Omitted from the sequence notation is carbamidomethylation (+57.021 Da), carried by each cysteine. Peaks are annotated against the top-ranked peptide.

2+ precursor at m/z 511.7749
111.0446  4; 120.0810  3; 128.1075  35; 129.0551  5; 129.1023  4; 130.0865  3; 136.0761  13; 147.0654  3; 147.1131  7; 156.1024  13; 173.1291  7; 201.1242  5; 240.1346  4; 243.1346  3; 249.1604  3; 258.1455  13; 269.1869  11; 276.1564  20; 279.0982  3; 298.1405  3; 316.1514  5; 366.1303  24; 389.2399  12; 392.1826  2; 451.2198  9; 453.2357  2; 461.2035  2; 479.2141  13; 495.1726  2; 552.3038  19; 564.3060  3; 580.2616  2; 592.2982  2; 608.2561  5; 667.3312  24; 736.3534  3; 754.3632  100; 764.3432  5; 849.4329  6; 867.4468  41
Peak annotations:
147.1131: y1 +K
276.1564: y2 +E
389.2399: y3 +I
552.3038: y4 +Y
667.3312: y5 +D
754.3632: y6 +S
867.4468: y7 +L
156.1024: b1 +[+42.0106]-L
269.1869: b2 +L
129.1023: y1-H2O
130.0865: y1-NH3
258.1455: y2-H2O
736.3534: y6-H2O
849.4329: y7-H2O
453.2357: b4-H2O
128.1075: a1
173.1291: internal LS-CO
201.1242: internal LS
243.1346: internal IE
279.0982: internal DY
298.1405: internal LSD-H2O
316.1514: internal LSD
366.1303: internal SDY
392.1826: internal DYI
479.2141: internal LSDY
136.0761: immonium Y
Rank 1: [+42.0106]-LLSDYIEK
Chance of being right: 99%
Could also be: -
Mods: acetylation on the N-terminus; Calculated mass: 1021.5332 Da; Error: +2.0 ppm; Intensity explained: 88%; Cleavages seen: 7 of 7; Protein: Cerebral cavernous malformations 2 protein (CCM2, Q9BSQ5); Residues: 58-65; Protein's organism: Homo sapiens; Measured neutral mass: 1021.535 Da; Residues whose order the peaks leave open: none

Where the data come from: The sample is from Homo sapiens. Proteolysis: trypsin. Fragmentation was done with HCD.